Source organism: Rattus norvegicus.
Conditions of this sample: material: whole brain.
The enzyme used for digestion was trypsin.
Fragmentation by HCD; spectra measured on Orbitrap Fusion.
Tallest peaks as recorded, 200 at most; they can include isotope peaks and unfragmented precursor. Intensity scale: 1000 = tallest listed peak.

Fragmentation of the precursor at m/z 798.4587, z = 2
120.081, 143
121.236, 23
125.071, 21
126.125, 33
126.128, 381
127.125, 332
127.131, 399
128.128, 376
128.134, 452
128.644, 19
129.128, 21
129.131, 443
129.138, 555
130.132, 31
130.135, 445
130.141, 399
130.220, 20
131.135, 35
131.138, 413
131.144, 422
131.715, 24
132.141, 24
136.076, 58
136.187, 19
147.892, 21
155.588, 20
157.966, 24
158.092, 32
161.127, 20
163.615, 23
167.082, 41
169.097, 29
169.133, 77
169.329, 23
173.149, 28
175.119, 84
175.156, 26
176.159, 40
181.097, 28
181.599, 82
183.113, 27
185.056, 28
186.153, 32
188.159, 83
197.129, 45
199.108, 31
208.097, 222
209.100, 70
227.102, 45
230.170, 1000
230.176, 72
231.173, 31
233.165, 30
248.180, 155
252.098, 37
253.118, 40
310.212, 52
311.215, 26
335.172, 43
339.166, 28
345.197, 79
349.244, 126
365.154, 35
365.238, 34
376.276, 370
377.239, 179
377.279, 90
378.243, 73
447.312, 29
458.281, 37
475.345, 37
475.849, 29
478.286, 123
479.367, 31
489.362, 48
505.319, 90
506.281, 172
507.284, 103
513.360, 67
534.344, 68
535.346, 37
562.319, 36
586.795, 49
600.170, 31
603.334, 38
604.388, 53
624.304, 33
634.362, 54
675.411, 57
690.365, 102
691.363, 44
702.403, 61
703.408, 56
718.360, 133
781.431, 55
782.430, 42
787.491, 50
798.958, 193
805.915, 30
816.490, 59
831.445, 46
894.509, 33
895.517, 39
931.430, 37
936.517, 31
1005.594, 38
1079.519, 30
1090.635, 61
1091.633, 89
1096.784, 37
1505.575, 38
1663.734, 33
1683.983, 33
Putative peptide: [+229.1629]-FEPVLFEEK[+229.1629]
Probability correct: 0.99
Modified residues: a TMT 6/10/11-plex tag on the N-terminus and a TMT 6/10/11-plex tag on K9; Elemental formula: C71[13C]8H120N12[15N]2O20; Calculated monoisotopic mass: 1594.9012 Da; Error: +1.0 ppm; Bond coverage: 8 of 8; Organism: Rattus norvegicus; Neutral mass: 1594.903 Da; Residues whose order the peaks leave open: none
Explained peaks: 376.276: y(1), 505.319: y(2), 634.362: y(3), 781.431: y(4), 894.509: y(5), 1090.635: y(7), 377.239: b(1), 506.281: b(2), 603.334: b(3), 702.403: b(4), 349.244: a(1), 478.286: a(2), 310.212: PVL internal, 120.081: immonium F, 230.170: whole tag, 126.125: reporter ion, 126.128: reporter ion, 127.125: reporter ion, 127.131: reporter ion, 128.128: reporter ion, 128.134: reporter ion, 129.128: reporter ion, 129.131: reporter ion, 129.138: reporter ion, 130.132: reporter ion, 130.135: reporter ion, 130.141: reporter ion, 131.135: reporter ion, 131.138: reporter ion, 131.144: reporter ion, 132.141: reporter ion isotope, 231.173: whole tag isotope, 311.215: PVL internal isotope, 377.279: y(1) isotope, 378.243: b(1) isotope, 507.284: b(2) isotope, 703.408: b(4) isotope, 782.430: y(4) isotope